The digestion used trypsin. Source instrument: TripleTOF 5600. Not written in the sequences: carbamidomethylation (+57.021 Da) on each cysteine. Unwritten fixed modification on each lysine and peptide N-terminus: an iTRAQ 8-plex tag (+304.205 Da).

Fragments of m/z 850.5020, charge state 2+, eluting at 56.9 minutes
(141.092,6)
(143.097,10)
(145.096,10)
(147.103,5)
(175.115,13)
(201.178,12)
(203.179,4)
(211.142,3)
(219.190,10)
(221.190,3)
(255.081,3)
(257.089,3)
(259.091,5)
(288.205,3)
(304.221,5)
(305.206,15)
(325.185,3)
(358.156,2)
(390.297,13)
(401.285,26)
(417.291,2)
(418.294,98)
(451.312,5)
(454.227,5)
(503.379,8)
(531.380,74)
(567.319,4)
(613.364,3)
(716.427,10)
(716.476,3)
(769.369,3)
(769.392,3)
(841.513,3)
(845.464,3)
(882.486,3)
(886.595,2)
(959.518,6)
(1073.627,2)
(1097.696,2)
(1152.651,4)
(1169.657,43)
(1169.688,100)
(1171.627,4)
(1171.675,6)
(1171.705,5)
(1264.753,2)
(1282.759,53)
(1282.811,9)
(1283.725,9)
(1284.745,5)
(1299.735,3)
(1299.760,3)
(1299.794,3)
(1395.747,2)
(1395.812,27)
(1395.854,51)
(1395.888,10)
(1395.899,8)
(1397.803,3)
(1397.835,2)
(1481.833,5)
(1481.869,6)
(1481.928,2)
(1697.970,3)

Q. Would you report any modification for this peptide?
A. No.

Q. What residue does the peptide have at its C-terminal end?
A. Arginine, i.e. R.

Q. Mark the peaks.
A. 211.142 -> int LP; 288.205 -> y2+; 325.185 -> int PLN; 390.297 -> a1+; 401.285 -> y3+; 418.294 -> b1+; 454.227 -> int PLNE; 503.379 -> a2+; 531.380 -> b2+; 716.427 -> y6+; 841.513 -> prec-H2O++; 845.464 -> y7+; 959.518 -> y8+; 1097.696 -> b7+; 1169.657 -> y10+; 1282.759 -> y11+; 1299.735 -> b9+; 1395.812 -> b10-NH3+

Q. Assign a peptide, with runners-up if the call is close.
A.
1) LLPLNELSDLIR, 0.99

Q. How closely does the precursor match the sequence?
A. Calculated m/z 850.5166 implies an error of -17.2 ppm.

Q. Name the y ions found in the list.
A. y2, y3, y6, y7, y8, y10 and y11.